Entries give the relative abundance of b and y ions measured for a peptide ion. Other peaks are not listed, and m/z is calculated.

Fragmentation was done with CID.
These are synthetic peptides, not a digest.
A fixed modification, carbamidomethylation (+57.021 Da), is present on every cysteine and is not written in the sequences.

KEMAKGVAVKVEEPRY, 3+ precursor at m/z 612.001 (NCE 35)
mz:853.451 int:999 [y15++], mz:435.235 int:781 [y3], mz:700.384 int:709 [b13++],
mz:521.807 int:705 [b10++], mz:792.389 int:652 [y6], mz:788.929 int:639 [y14++],
mz:693.320 int:486 [y5], mz:571.342 int:306 [b11++], mz:914.513 int:279 [b9],
mz:588.317 int:279 [b5], mz:826.961 int:267 [b15++], mz:1042.608 int:189 [b10],
mz:564.278 int:188 [y4], mz:182.081 int:178 [y1], mz:920.484 int:153 [y7],
mz:723.409 int:144 [y13++], mz:595.332 int:141 [y10++], mz:460.222 int:130 [b4],
mz:460.745 int:130 [y7++], mz:635.863 int:102 [b12++], mz:545.798 int:96 [y9++],
mz:389.185 int:90 [b3], mz:815.444 int:83 [b8], mz:744.407 int:70 [b7],
mz:510.280 int:68 [y8++], mz:687.891 int:67 [y12++], mz:457.760 int:63 [b9++],
mz:623.843 int:62 [y11++], mz:258.145 int:46 [b2], mz:1090.589 int:42 [y9],
mz:408.226 int:39 [b8++], mz:396.698 int:33 [y6++], mz:1019.552 int:32 [y8],
mz:748.911 int:20 [b14++], mz:1246.679 int:20 [y11], mz:645.339 int:17 [b6],
mz:195.096 int:14 [b3++], mz:338.182 int:14 [y2], mz:323.173 int:11 [b6++],
mz:347.164 int:7 [y5++], mz:1189.658 int:5 [y10], mz:218.121 int:1 [y3++],
mz:1445.811 int:1 [y13], mz:1141.676 int:1 [b11], mz:1374.774 int:1 [y12]

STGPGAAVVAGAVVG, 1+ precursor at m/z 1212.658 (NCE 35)
mz:1137.626 int:999 [b14], mz:1038.558 int:804 [b13], mz:939.489 int:254 [b12],
mz:1024.579 int:80 [y13], mz:868.452 int:68 [b11], mz:811.431 int:59 [b10],
mz:967.557 int:52 [y12], mz:740.394 int:40 [b9], mz:641.325 int:28 [b8],
mz:572.340 int:21 [y7], mz:671.409 int:15 [y8], mz:542.257 int:14 [b7],
mz:813.483 int:10 [y10], mz:473.272 int:7 [y6], mz:742.446 int:6 [y9],
mz:471.220 int:1 [b6]

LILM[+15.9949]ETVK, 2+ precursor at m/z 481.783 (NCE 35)
mz:736.391 int:999 [y6], mz:227.175 int:220 [b2], mz:368.699 int:122 [y6++],
mz:623.307 int:101 [y5], mz:849.475 int:30 [y7], mz:425.241 int:27 [y7++],
mz:340.259 int:21 [b3], mz:816.454 int:19 [b7], mz:347.229 int:14 [y3],
mz:476.271 int:12 [y4], mz:717.385 int:8 [b6], mz:147.113 int:8 [y1],
mz:246.181 int:8 [y2], mz:616.337 int:7 [b5], mz:487.295 int:2 [b4],
mz:312.157 int:1 [y5++]

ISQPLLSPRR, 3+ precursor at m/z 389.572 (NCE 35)
mz:483.796 int:999 [y8++], mz:419.767 int:664 [y7++], mz:527.312 int:651 [y9++],
mz:201.123 int:164 [b2], mz:371.240 int:55 [y6++], mz:258.156 int:53 [y4++],
mz:329.182 int:35 [b3], mz:314.698 int:22 [y5++], mz:331.220 int:10 [y2],
mz:175.119 int:10 [y1], mz:428.273 int:9 [y3], mz:539.319 int:6 [b5],
mz:496.798 int:5 [b9++], mz:515.305 int:3 [y4], mz:426.235 int:2 [b4],
mz:652.403 int:2 [b6], mz:628.389 int:1 [y5], mz:166.114 int:1 [y2++]

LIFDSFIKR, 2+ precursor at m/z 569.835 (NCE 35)
mz:456.751 int:999 [y7++], mz:912.494 int:940 [y7], mz:650.398 int:343 [y5],
mz:765.425 int:243 [y6], mz:227.175 int:171 [b2], mz:513.293 int:171 [y8++],
mz:489.271 int:101 [b4], mz:563.366 int:75 [y4], mz:325.703 int:60 [y5++],
mz:416.298 int:48 [y3], mz:303.214 int:41 [y2], mz:175.119 int:38 [y1],
mz:723.371 int:30 [b6], mz:374.244 int:25 [b3], mz:836.455 int:20 [b7],
mz:383.216 int:17 [y6++], mz:1025.578 int:9 [y8], mz:964.550 int:7 [b8],
mz:576.303 int:6 [b5], mz:482.779 int:4 [b8++]

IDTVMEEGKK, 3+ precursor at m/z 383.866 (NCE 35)
mz:461.239 int:999 [y8++], mz:461.272 int:999 [y4], mz:518.753 int:743 [y9++],
mz:229.118 int:174 [b2], mz:410.715 int:84 [y7++], mz:361.181 int:78 [y6++],
mz:721.355 int:37 [y6], mz:332.229 int:25 [y3], mz:590.314 int:17 [y5],
mz:295.661 int:15 [y5++], mz:231.140 int:15 [y4++], mz:560.275 int:14 [b5],
mz:330.166 int:14 [b3], mz:429.234 int:14 [b4], mz:147.113 int:12 [y1],
mz:166.618 int:11 [y3++], mz:138.108 int:7 [y2++], mz:275.208 int:5 [y2],
mz:689.317 int:5 [b6], mz:820.423 int:3 [y7], mz:818.360 int:1 [b7]

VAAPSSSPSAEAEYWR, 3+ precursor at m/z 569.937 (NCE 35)
mz:724.341 int:999 [y5], mz:524.262 int:893 [y3], mz:653.304 int:853 [y4],
mz:733.831 int:831 [y13++], mz:554.757 int:390 [y9++], mz:361.198 int:374 [y2],
mz:769.350 int:295 [y14++], mz:853.384 int:249 [y6], mz:242.150 int:239 [b3],
mz:362.674 int:235 [y5++], mz:513.267 int:181 [b6], mz:984.463 int:126 [b11],
mz:427.196 int:116 [y6++], mz:462.714 int:113 [y7++], mz:855.421 int:95 [b10],
mz:784.384 int:67 [b9], mz:924.421 int:65 [y7], mz:600.299 int:64 [b7],
mz:171.113 int:62 [b2], mz:175.119 int:61 [y1], mz:506.230 int:50 [y8++],
mz:327.156 int:44 [y4++], mz:1055.500 int:34 [b12], mz:685.305 int:29 [y12++],
mz:339.203 int:29 [b4], mz:1011.453 int:25 [y8], mz:426.235 int:23 [b5],
mz:598.273 int:21 [y10++], mz:697.352 int:18 [b8], mz:262.634 int:17 [y3++],
mz:1184.543 int:12 [b13], mz:1108.506 int:8 [y9], mz:1347.606 int:5 [b14],
mz:1369.602 int:1 [y12], mz:181.103 int:1 [y2++]

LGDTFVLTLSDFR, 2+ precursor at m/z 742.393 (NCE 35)
mz:851.462 int:999 [y7], mz:950.531 int:651 [y8], mz:524.246 int:606 [y4],
mz:322.187 int:583 [y2], mz:637.330 int:421 [y5], mz:633.324 int:405 [b6],
mz:1097.599 int:209 [y9], mz:960.540 int:207 [b9], mz:437.214 int:204 [y3],
mz:534.256 int:184 [b5], mz:1162.599 int:163 [b11], mz:847.456 int:141 [b8],
mz:1047.572 int:83 [b10], mz:387.187 int:72 [b4], mz:1198.647 int:56 [y10],
mz:746.408 int:48 [b7], mz:657.340 int:42 [y11++], mz:286.140 int:40 [b3],
mz:1309.667 int:22 [b12], mz:599.827 int:19 [y10++], mz:1313.674 int:15 [y11],
mz:685.851 int:12 [y12++], mz:1370.695 int:10 [y12], mz:738.378 int:5 [y6],
mz:549.303 int:4 [y9++], mz:475.769 int:4 [y8++], mz:426.235 int:3 [y7++]

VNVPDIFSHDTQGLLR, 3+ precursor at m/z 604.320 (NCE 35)
mz:749.886 int:999 [y13++], mz:799.420 int:288 [y14++], mz:214.119 int:106 [b2],
mz:313.187 int:69 [b3], mz:856.442 int:65 [y15++], mz:701.360 int:47 [y12++],
mz:587.304 int:20 [y10++], mz:586.367 int:18 [y5], mz:643.846 int:18 [y11++],
mz:458.309 int:14 [y4], mz:513.770 int:7 [y9++], mz:802.442 int:4 [y7],
mz:677.325 int:3 [b12++], mz:525.267 int:3 [b5], mz:687.415 int:3 [y6],
mz:288.203 int:2 [y2], mz:638.351 int:2 [b6], mz:818.920 int:2 [b15++],
mz:785.419 int:2 [b7], mz:401.287 int:2 [y3], mz:293.687 int:2 [y5++],
mz:470.254 int:2 [y8++], mz:562.772 int:2 [b10++], mz:410.240 int:1 [b4],
mz:705.836 int:1 [b13++], mz:1026.533 int:1 [y9], mz:505.259 int:1 [b9++],
mz:939.501 int:1 [y8], mz:175.119 int:1 [y1], mz:344.211 int:1 [y6++],
mz:201.147 int:1 [y3++], mz:1009.510 int:1 [b9], mz:1173.601 int:1 [y10],
mz:1225.585 int:1 [b11], mz:1124.537 int:1 [b10], mz:872.451 int:1 [b8],
mz:401.725 int:1 [y7++]

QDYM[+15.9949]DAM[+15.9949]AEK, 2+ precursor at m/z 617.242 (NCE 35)
mz:680.292 int:999 [y6], mz:565.265 int:545 [y5], mz:347.193 int:539 [y3],
mz:494.228 int:505 [y4], mz:495.699 int:387 [y8++], mz:990.391 int:287 [y8],
mz:827.327 int:268 [y7], mz:276.155 int:208 [y2], mz:414.167 int:149 [y7++],
mz:1087.371 int:129 [b9], mz:669.218 int:99 [b5], mz:554.192 int:88 [b4],
mz:244.093 int:83 [b2], mz:887.291 int:68 [b7], mz:407.156 int:56 [b3],
mz:958.328 int:45 [b8], mz:1105.418 int:45 [y9], mz:740.256 int:38 [b6],
mz:553.212 int:36 [y9++]

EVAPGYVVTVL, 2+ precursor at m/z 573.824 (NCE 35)
mz:530.355 int:999 [y5], mz:617.293 int:959 [b6], mz:847.492 int:550 [y8],
mz:716.361 int:424 [b7], mz:1015.546 int:390 [b10], mz:431.286 int:374 [y4],
mz:916.477 int:314 [b9], mz:815.430 int:249 [b8], mz:300.155 int:185 [b3],
mz:229.118 int:126 [b2], mz:332.218 int:118 [y3], mz:231.170 int:85 [y2],
mz:693.418 int:52 [y6], mz:918.529 int:27 [y9], mz:750.440 int:25 [y7],
mz:397.208 int:17 [b4]

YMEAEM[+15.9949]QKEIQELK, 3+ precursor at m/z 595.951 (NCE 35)
mz:746.372 int:999 [y12++], mz:681.850 int:174 [y11++], mz:811.892 int:143 [y13++],
mz:295.111 int:64 [b2], mz:646.332 int:47 [y10++], mz:581.810 int:23 [y9++],
mz:763.829 int:20 [b12++], mz:424.154 int:19 [b3], mz:260.197 int:11 [y2],
mz:495.191 int:8 [b4], mz:630.382 int:8 [y5], mz:517.298 int:7 [y4],
mz:759.425 int:7 [y6], mz:508.293 int:5 [y8++], mz:444.263 int:4 [y7++],
mz:820.371 int:4 [b13++], mz:514.215 int:4 [b8++], mz:699.307 int:3 [b11++],
mz:635.278 int:3 [b10++], mz:624.233 int:3 [b5], mz:899.327 int:3 [b7],
mz:1027.422 int:2 [b8], mz:389.239 int:2 [y3], mz:771.269 int:1 [b6],
mz:887.520 int:1 [y7], mz:1156.465 int:1 [b9], mz:315.695 int:1 [y5++],
mz:259.153 int:1 [y4++], mz:1269.549 int:1 [b10], mz:1015.578 int:1 [y8],
mz:380.216 int:1 [y6++], mz:1397.608 int:1 [b11], mz:1162.614 int:1 [y9],
mz:195.123 int:1 [y3++]

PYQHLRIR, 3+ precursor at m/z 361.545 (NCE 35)
mz:493.288 int:999 [y7++], mz:411.756 int:508 [y6++], mz:347.727 int:61 [y5++],
mz:261.123 int:31 [b2], mz:398.217 int:19 [b6++], mz:175.119 int:16 [y1],
mz:279.198 int:16 [y4++], mz:389.182 int:11 [b3], mz:454.759 int:8 [b7++],
mz:288.203 int:7 [y2], mz:444.304 int:5 [y3], mz:526.241 int:4 [b4],
mz:222.656 int:4 [y3++], mz:263.624 int:4 [b4++], mz:557.388 int:2 [y4],
mz:320.166 int:2 [b5++], mz:694.447 int:1 [y5], mz:639.325 int:1 [b5],
mz:795.426 int:1 [b6], mz:822.506 int:1 [y6]